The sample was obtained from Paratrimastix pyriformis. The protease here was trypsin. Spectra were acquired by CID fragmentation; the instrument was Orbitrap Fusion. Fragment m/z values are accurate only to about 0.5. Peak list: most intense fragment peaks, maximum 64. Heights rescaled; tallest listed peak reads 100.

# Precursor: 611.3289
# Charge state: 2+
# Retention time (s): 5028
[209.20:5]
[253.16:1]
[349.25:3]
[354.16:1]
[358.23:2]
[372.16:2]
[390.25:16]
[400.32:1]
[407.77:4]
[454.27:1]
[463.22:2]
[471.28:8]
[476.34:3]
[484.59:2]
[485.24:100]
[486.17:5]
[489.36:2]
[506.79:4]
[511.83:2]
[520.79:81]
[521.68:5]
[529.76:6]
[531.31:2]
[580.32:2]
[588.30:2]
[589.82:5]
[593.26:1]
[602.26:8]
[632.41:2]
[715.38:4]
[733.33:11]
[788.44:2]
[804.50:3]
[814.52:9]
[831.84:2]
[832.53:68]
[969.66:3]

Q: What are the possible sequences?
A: {"(tmt)-GLMTTVHAY": 0.99}

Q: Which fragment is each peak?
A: y2 (253.16); y3 (390.25); y4 (489.36); b2 (400.32); b3 (531.31); b4 (632.41); b5 (733.33); b6 (832.53); b7 (969.66); b7²⁺ (485.24); b8²⁺ (520.79); y4-H2O (471.28); b5-H2O (715.38); b6-H2O (814.52); precursor-H2O²⁺ (602.26)

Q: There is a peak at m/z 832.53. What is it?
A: m/z 832.53 is due to b6, that is, the first 6 residues (GLMTTV), charge 1+.

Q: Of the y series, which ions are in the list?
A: y2, y3 and y4.